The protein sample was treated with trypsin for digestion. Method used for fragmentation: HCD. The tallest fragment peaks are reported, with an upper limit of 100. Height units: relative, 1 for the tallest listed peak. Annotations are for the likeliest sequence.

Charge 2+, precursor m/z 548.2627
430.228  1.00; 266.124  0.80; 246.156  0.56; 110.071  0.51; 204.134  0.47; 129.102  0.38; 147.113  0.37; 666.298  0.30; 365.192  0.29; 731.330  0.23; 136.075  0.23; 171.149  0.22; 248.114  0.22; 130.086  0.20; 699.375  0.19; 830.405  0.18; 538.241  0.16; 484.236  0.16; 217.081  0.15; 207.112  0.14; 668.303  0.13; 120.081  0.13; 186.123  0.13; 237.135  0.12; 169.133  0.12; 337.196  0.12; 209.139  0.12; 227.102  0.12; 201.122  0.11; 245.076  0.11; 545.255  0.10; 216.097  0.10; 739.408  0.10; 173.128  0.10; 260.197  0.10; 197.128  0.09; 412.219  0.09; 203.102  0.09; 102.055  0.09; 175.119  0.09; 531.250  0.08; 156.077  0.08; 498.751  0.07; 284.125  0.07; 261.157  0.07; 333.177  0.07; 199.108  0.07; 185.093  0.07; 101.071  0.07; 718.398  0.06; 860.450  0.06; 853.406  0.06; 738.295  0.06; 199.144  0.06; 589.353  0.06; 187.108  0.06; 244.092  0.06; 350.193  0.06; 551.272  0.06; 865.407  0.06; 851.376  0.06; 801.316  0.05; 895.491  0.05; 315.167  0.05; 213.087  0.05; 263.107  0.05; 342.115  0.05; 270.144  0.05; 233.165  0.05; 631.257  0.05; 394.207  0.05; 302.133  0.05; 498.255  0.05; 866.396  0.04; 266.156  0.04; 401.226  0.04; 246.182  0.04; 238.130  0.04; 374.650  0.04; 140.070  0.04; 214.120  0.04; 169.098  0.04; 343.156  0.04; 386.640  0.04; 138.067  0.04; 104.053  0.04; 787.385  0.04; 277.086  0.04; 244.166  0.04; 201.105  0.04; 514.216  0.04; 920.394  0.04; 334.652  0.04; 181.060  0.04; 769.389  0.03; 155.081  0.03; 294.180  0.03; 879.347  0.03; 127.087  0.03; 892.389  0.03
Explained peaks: 430.228 = y4; 266.124 = b3; 110.071 = immonium H; 204.134 = y2; 129.102 = y1-H2O; 147.113 = y1; 666.298 = b6; 365.192 = b4; 731.330 = y6; 248.114 = b3-H2O; 130.086 = y1-NH3; 830.405 = y7; 538.241 = HVWD internal; 484.236 = y8++; 186.123 = y2-H2O; 237.135 = HV internal; 337.196 = a4; 209.139 = HV-CO internal; 227.102 = PE internal; 545.255 = y5; 412.219 = y4-H2O; 102.055 = immonium E; 284.125 = PEG internal; 333.177 = y3; 199.108 = PE-CO internal; 185.093 = DP-CO internal; 101.071 = a2; 187.108 = y2-NH3; 551.272 = b5; 315.167 = y3-H2O; 213.087 = DP internal; 238.130 = a3; 892.389 = b8
Leading candidate: GAHVWDPEGK - high
Formula: C49H70N14O15; Precursor error: -3.3 ppm; Matched intensity: 57%; Cleavages seen: 8 of 9; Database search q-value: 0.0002; Source protein: Ornithine aminotransferase (CAR2, A0A1D8PL14); Position in protein: 38-47; Protein's organism: Candida albicans; Observed mass: 1094.511 Da; Residues the ladder does not order: G1-A2